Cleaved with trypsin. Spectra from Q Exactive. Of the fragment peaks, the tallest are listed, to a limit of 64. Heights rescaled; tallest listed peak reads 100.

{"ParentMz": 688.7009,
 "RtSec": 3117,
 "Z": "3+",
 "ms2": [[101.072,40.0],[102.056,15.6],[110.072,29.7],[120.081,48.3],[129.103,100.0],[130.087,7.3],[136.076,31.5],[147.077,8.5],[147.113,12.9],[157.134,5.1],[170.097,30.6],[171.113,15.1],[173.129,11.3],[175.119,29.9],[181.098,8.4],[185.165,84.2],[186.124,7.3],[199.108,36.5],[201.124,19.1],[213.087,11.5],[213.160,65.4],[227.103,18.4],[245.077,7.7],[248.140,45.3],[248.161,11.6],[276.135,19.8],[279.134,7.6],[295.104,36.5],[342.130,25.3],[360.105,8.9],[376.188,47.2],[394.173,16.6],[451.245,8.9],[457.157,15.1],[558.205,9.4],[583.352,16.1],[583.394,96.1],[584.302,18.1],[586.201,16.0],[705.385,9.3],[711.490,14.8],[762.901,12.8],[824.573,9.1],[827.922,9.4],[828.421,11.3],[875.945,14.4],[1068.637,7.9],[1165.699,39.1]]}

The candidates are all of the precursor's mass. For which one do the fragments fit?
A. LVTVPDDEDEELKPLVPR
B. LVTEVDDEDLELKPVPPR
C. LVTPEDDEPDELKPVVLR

C, namely LVTPEDDEPDELKPVVLR.

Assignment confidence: 0.99
Fragment ions: 102.056 [imm E], 175.119 [y1], 185.165 [a2], 213.160 [b2], 342.130 [internal PED], 360.105 [internal EDD], 457.157 [internal PEDD], 583.352 [y10 2+], 583.394 [y5], 584.302 [y15 3+], 586.201 [internal PEDDE], 705.385 [y12 2+], 711.490 [y6], 762.901 [y13 2+], 824.573 [y7], 875.945 [y15 2+], 1068.637 [y9], 1165.699 [y10]